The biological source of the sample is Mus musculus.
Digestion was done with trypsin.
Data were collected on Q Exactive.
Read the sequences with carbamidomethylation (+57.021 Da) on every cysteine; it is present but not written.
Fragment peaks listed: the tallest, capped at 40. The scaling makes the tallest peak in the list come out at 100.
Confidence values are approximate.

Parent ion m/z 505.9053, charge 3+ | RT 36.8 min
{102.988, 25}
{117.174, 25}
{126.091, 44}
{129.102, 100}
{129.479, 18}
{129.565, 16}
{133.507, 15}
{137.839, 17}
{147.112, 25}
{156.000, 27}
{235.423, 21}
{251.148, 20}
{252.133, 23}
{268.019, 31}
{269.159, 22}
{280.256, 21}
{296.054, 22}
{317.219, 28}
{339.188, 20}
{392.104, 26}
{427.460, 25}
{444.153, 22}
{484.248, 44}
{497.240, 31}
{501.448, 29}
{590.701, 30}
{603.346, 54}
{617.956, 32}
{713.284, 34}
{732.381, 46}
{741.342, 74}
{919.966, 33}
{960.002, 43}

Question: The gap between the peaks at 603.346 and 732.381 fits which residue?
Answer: Gap: 129.035 | Match: glutamate (E) | Residue mass: 129.043

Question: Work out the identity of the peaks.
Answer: 126.091 is Imm-K(ac)-NH3; 129.102 is y(1)-H2O; 147.112 is y(1); 251.148 is b(2); 317.219 is y(2); 603.346 is y(5); 713.284 is b(6); 732.381 is y(6)

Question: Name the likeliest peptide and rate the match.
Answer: IHMGNCAENTAK[Acetyl]K - 0.98

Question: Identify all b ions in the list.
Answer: b2 and b6.

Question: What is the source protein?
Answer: Acetyl-CoA acetyltransferase, mitochondrial (Acat1, Q8QZT1), residues 188 to 200.

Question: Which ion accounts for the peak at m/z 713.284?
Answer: The ion b(6) accounts for m/z 713.284: the first 6 residues (IHMGNC), charge 1+.